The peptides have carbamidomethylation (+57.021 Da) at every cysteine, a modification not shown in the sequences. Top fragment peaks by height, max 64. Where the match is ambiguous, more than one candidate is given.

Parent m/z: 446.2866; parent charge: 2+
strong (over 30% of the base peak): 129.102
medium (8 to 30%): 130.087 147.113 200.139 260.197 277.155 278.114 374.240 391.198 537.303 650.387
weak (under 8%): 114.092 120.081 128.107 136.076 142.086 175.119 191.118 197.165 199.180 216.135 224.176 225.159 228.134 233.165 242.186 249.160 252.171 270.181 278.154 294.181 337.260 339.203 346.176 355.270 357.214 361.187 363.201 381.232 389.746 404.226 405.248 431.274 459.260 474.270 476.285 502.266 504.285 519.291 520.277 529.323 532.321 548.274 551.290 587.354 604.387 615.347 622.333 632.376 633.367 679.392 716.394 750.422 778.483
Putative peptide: IKIYNIK
P(correct): 99%
Alternative assignments: none found
PTMs: none
Chemical formula: C43H74N10O10
Theoretical neutral mass: 890.5589 Da
Residues whose order the peaks leave open: none
Ion assignments:
m/z 147.113: y1 +K
m/z 260.197: y2 +I
m/z 374.240: y3 +N
m/z 537.303: y4 +Y
m/z 650.387: y5 +I
m/z 778.483: y6 +K
m/z 389.746: y6²⁺
m/z 242.186: b2 +IK
m/z 355.270: b3 +I
m/z 632.376: b5 +YN
m/z 129.102: y1-H2O
m/z 130.087: y1-NH3
m/z 357.214: y3-NH3
m/z 519.291: y4-H2O
m/z 520.277: y4-NH3
m/z 633.367: y5-NH3
m/z 381.232: y6-NH3²⁺
m/z 224.176: b2-H2O
m/z 225.159: b2-NH3
m/z 337.260: b3-H2O
m/z 615.347: b5-NH3
m/z 391.198: IYN internal
m/z 405.248: KIY internal
m/z 504.285: IYNI internal
m/z 136.076: immonium Y

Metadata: Recorded for this sample: run type: standard. Fragmentation by HCD. These are synthetic peptides, not a digest.